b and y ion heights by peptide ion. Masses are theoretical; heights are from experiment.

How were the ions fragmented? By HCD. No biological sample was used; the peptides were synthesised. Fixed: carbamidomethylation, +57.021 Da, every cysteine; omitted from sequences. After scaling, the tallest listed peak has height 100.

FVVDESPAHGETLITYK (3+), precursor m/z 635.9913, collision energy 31
147.1128 11 y1
247.1441 53 b2
310.1761 16 y2
346.2125 2 b3
411.2238 18 y3
461.2395 1 b4
524.3079 4 y4
531.2849 11 y9(2+)
566.8035 2 y10(2+)
615.3299 31 y11(2+)
658.8459 22 y12(2+)
723.3672 16 y13(2+)
738.4396 3 y6
780.8807 44 y14(2+)
830.4149 100 y15(2+)
867.4822 2 y7
879.9491 7 y16(2+)
924.5037 13 y8
1039.4844 1 b10
1061.5626 5 y9
1132.5997 3 y10
1229.6525 7 y11

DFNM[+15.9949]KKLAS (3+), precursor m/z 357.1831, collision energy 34
106.0499 100 y1
177.0870 23 y2
263.1026 2 b2
273.6841 2 y5(2+)
347.2018 16 y6(2+)
404.2233 49 y7(2+)
418.2660 13 y4
477.7575 9 y8(2+)
546.3610 18 y5
693.3964 4 y6

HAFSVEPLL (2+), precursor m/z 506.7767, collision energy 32
132.1019 42 y1
209.1033 14 b2
245.1860 24 y2
336.1610 3 b6(2+)
342.2387 11 y3
356.1717 10 b3
443.2037 9 b4
542.2722 17 b5
671.3148 100 b6
768.3675 3 b7
881.4516 13 b8

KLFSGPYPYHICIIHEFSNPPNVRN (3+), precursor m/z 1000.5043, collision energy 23
242.1863 11 b2
655.8154 41 y11(2+)
696.3787 89 y6
788.9027 47 b13(2+)
793.4243 14 b7
810.4217 18 y7
845.4447 43 b14(2+)
848.9149 16 y14(2+)
897.4537 30 y8
905.4568 16 y15(2+)
913.9742 55 b15(2+)
973.9863 25 y16(2+)
978.4955 100 b16(2+)
1044.5221 43 y9
1052.0297 39 b17(2+)
1095.5457 25 b18(2+)
1104.0443 36 y18(2+)
1152.5671 94 b19(2+)
1234.1024 28 y20(2+)
1306.6414 17 b22(2+)
1310.6237 15 y11
1379.6633 12 y23(2+)

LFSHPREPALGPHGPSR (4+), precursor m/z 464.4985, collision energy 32
175.1190 12 y1
208.6162 1 y4(2+)
261.1598 9 b2
277.1457 14 y5(2+)
325.6721 18 y6(2+)
354.1828 17 y7(2+)
359.2037 13 y3
410.7249 6 y8(2+)
416.2252 51 y4
457.5811 35 y13(3+)
485.2507 2 b4
494.7698 7 y10(2+)
503.2674 34 y14(3+)
518.2722 7 b9(2+)
532.2781 100 y15(3+)
553.2841 18 y5
574.8142 4 b10(2+)
581.3009 85 y16(3+)
582.3035 18 b5
603.3250 8 b11(2+)
637.3416 1 y12(2+)
650.3369 14 y6
685.8680 81 y13(2+)
707.3583 22 y7
754.3975 7 y14(2+)
797.9135 3 y15(2+)
820.4424 5 y8
988.5323 4 y10
1035.5370 3 b9

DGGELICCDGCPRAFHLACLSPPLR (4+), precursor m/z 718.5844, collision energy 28
173.0557 21 b2
175.1190 43 y1
230.0771 26 b3
359.1198 62 b4
472.2038 34 b5
482.3085 22 y4
569.3406 30 y5
585.2878 22 b6
709.6730 25 y18(3+)
763.0165 100 y19(3+)
800.7112 83 y20(3+)
817.9510 15 y14(2+)
838.4059 46 y21(3+)
842.4553 34 y7
913.4924 64 y8
926.4771 27 y16(2+)
983.9905 19 y17(2+)
1026.5764 18 y9
1064.0059 32 y18(2+)
1144.0212 18 y19(2+)

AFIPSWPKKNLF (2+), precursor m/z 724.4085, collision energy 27
166.0863 15 y1
219.1128 42 b2
279.1703 35 y2
332.1969 11 b3
429.2496 1 b4
466.7713 3 y7(2+)
510.2873 2 y8(2+)
558.8137 100 y9(2+)
615.3557 20 y10(2+)
641.8690 6 b11(2+)
649.4032 1 y5
702.3610 2 b6
746.4559 20 y6
932.5353 5 y7
1019.5673 6 y8
1116.6200 65 y9
1229.7041 3 y10

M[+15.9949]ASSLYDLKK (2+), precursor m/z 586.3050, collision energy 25
147.1128 23 y1
219.0798 100 b2
275.2078 17 y2
306.1118 20 b3
388.2918 25 y3
390.2367 1 y6(2+)
393.1439 5 b4
433.7527 2 y7(2+)
477.2687 13 y8(2+)
503.3188 15 y4
506.2279 6 b5
512.7873 4 y9(2+)
513.2523 1 b9(2+)
666.3821 33 y5
669.2913 3 b6
779.4662 15 y6
784.3182 9 b7
866.4982 42 y7
897.4022 5 b8
953.5302 84 y8
1024.5674 17 y9
1025.4972 2 b9